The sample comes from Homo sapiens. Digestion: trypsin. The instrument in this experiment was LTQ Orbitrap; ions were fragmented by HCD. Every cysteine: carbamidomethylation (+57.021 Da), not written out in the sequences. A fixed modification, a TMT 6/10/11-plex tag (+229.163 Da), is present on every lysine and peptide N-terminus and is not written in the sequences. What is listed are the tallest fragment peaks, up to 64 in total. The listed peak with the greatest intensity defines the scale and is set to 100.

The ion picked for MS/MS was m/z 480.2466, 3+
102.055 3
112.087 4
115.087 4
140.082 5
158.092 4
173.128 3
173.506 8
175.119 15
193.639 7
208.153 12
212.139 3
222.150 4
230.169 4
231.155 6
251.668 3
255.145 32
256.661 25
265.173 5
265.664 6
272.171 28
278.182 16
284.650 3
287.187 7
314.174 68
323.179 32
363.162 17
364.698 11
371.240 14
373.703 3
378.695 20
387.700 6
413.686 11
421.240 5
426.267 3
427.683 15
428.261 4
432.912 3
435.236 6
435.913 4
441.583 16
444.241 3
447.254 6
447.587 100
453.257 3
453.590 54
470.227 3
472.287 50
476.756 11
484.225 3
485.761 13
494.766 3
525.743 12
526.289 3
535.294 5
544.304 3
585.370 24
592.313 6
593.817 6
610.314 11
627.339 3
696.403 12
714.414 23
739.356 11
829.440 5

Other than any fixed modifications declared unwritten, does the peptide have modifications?
Yes. To be listed: phosphorylation on S3.

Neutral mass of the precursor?
It comes to 1437.718 Da, via (m/z − 1.00728) × 3.

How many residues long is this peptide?
Length: 10 residues.

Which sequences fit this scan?
RGS[+79.9663]DELTVPR (confidence 99%)

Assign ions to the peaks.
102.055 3 immonium E
112.087 4 immonium R-NH3
115.087 4 none
140.082 5 none
158.092 4 y1-NH3
173.128 3 none
173.506 8 none
175.119 15 y1
193.639 7 b1++
208.153 12 none
212.139 3 none
222.150 4 b2++
230.169 4 whole tag
231.155 6 none
251.668 3 none
255.145 32 y2-NH3
256.661 25 b3-H3PO4++
265.173 5 none
265.664 6 none
272.171 28 y2
278.182 16 none
284.650 3 none
287.187 7 none
314.174 68 b4-H3PO4++
323.179 32 none
363.162 17 b4++
364.698 11 none
371.240 14 y3
373.703 3 none
378.695 20 b5-H3PO4++
387.700 6 none
413.686 11 none
421.240 5 none
426.267 3 b2-NH3
427.683 15 b5++
428.261 4 none
432.912 3 none
435.236 6 b6-H3PO4++
435.913 4 none
441.583 16 none
444.241 3 none
447.254 6 none
447.587 100 precursor-H3PO4+++
453.257 3 none
453.590 54 none
470.227 3 none
472.287 50 y4
476.756 11 none
484.225 3 b6++
485.761 13 b7-H3PO4++
494.766 3 none
525.743 12 b7-H2O++
526.289 3 none
535.294 5 b8-H3PO4++
544.304 3 none
585.370 24 y5
592.313 6 none
593.817 6 none
610.314 11 none
627.339 3 b4-H3PO4
696.403 12 y6-H2O
714.414 23 y6
739.356 11 none
829.440 5 y7

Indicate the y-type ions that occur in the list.
y1, y2, y3, y4, y5, y6 and y7.

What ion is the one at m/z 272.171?
The ion observed at m/z 272.171 is y2. It represents the last 2 residues (PR), charge 1+.

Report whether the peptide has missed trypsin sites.
Missed cleavages: 1; C-terminal to R1.

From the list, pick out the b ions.
b1, b2, b4, b5 and b6.